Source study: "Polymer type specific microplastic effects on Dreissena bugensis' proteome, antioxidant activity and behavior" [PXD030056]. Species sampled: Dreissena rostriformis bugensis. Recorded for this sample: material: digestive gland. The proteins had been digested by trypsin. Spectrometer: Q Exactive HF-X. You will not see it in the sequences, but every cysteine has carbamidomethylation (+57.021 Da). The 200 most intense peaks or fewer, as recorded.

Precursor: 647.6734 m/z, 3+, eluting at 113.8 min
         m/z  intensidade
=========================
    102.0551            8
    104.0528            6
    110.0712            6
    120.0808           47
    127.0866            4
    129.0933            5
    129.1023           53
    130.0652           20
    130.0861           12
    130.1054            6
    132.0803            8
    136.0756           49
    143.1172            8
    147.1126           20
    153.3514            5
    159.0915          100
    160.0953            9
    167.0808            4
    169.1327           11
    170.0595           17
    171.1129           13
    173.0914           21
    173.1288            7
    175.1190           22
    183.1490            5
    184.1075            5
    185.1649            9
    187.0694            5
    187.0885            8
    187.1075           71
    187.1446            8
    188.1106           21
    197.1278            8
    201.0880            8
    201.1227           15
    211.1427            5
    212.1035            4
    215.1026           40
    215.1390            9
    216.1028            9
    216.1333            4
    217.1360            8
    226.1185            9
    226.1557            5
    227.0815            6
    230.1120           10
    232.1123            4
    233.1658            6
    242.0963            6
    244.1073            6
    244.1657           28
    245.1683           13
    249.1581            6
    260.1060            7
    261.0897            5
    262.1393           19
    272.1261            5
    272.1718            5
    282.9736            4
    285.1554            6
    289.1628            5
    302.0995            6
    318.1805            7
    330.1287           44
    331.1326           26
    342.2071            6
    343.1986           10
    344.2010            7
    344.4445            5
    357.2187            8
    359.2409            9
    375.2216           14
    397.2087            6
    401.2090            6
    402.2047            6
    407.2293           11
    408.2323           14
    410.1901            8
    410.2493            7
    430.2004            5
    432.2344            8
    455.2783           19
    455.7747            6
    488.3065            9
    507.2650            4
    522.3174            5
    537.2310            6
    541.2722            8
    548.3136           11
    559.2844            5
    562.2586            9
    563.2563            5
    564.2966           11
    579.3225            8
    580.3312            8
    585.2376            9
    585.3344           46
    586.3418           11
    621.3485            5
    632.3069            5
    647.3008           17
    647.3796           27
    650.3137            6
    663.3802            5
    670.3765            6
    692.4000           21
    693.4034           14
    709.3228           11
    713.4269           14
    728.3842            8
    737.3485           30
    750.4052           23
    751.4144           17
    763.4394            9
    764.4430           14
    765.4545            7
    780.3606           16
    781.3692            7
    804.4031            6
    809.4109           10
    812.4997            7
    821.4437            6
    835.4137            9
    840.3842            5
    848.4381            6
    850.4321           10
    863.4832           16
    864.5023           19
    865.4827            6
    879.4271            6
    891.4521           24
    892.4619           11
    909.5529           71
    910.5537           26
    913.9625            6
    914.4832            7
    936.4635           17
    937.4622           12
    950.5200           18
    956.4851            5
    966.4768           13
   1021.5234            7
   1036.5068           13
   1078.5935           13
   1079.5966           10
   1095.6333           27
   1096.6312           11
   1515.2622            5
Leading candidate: WGTQEMIWPVKPEALR
Conf.: 99%
Modified residues: none; Theoretical neutral mass: 1939.9978 Da; Error: +0.3 ppm; Matched intensity: 24%
What each peak is: 175.1190: y1; 359.2409: y3; 585.3344: y5; 713.4269: y6; 357.2187: y6^2; 812.4997: y7; 909.5529: y8; 455.2783: y8^2; 1095.6333: y9; 548.3136: y9^2; 670.3765: y11^2; 244.1073: b2; 342.2071: y3-17; 1078.5935: y9-17; 585.2376: b5-17; 102.0551: imm(E); 104.0528: imm(M); 159.0915: imm(W); 160.0953: imm(W) iso1; 586.3418: y5 iso1; 910.5537: y8 iso1; 1079.5966: y9-17 iso1; 1096.6312: y9 iso1